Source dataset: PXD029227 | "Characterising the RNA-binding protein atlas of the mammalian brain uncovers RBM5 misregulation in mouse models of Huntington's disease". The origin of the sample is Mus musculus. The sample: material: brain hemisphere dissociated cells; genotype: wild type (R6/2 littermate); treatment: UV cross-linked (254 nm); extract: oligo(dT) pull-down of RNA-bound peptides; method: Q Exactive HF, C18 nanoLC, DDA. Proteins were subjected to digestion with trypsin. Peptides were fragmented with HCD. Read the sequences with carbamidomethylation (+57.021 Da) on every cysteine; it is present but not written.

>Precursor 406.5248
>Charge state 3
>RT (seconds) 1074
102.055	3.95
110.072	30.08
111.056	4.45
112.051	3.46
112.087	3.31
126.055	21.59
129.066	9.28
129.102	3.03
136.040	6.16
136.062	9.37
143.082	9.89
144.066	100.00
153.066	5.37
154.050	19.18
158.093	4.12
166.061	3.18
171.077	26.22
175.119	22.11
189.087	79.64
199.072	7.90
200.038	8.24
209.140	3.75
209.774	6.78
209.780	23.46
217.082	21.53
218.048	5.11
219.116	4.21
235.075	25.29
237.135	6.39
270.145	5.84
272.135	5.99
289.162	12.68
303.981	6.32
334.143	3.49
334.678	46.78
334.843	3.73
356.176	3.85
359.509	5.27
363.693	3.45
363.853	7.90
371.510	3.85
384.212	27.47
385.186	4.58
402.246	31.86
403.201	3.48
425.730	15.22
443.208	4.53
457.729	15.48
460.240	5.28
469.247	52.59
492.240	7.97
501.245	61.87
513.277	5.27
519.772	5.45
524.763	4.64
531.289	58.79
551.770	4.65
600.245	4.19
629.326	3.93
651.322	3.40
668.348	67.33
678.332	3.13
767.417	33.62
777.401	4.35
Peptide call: DTSM[+15.9949]VHELNR
Certainty: confident
Modified residues: oxidation on M4
Bond coverage: 9 of 9
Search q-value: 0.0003
Species: Mus musculus
Neutral mass: 1216.553 Da
Order taken from the database: none
Assignments:
| m/z | ion |
|---|---|
| 175.119 | y1 |
| 289.162 | y2 |
| 402.246 | y3 |
| 531.289 | y4 |
| 668.348 | y5 |
| 334.678 | y5++ |
| 767.417 | y6 |
| 384.212 | y6++ |
| 457.729 | y7++ |
| 501.245 | y8++ |
| 551.770 | y9++ |
| 217.082 | b2 |
| 158.093 | y1-NH3 |
| 272.135 | y2-NH3 |
| 513.277 | y4-H2O |
| 651.322 | y5-NH3 |
| 425.730 | y7-CH4SO++ |
| 469.247 | y8-CH4SO++ |
| 492.240 | y8-H2O++ |
| 519.772 | y9-CH4SO++ |
| 199.072 | b2-H2O |
| 189.087 | a2 |
| 209.140 | internal-VH-CO |
| 235.075 | internal-SM[+15.9949] |
| 237.135 | internal-VH |
| 334.143 | internal-SM[+15.9949]V |
| 102.055 | immonium E |
| 110.072 | immonium H |
| 112.087 | immonium R-NH3 |